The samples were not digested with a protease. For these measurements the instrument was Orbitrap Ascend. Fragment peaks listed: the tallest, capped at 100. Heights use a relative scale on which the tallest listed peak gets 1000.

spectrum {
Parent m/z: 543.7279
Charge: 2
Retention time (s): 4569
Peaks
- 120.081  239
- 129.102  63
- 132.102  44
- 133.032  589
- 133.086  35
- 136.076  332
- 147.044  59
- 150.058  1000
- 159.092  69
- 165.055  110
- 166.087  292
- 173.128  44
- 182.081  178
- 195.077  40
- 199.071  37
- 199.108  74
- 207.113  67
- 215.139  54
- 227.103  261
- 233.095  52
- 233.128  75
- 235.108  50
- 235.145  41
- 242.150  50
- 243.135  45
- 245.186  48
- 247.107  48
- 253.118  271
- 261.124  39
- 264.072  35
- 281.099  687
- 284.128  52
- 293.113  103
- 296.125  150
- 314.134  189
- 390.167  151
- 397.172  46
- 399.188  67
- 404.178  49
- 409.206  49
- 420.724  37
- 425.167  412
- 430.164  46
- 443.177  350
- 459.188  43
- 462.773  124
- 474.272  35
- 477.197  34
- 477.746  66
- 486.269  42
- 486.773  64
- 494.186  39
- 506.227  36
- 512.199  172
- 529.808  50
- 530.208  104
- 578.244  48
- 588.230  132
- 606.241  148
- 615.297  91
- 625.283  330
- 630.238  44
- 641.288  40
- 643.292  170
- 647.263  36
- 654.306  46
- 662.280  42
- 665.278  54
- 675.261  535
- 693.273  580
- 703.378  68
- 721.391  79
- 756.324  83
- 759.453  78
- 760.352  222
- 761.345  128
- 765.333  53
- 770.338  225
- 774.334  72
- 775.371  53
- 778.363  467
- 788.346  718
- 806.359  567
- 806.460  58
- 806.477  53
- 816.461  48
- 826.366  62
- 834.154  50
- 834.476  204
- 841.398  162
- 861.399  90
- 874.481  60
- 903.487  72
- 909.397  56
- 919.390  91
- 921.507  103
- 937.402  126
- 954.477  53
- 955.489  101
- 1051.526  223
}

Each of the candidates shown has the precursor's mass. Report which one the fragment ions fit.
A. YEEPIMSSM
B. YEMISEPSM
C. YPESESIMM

C
Count of matched b and y ions: 3 for A, 3 for B and 9 for C.

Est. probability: 0.98
Peak labels:
  150.058 y1
  281.099 y2
  261.124 b2
  390.167 b3
  477.197 b4
  606.241 b5
  693.273 b6
  806.359 b7
  937.402 b8
  459.188 b4-H2O
  588.230 b5-H2O
  675.261 b6-H2O
  788.346 b7-H2O
  919.390 b8-H2O
  233.128 a2
  578.244 a5
  665.278 a6
  778.363 a7
  909.397 a8
  296.125 int(PES-H2O)
  314.134 int(PES)
  443.177 int(PESE)
  530.208 int(PESES)
  643.292 int(PESESI)
  136.076 immonium Y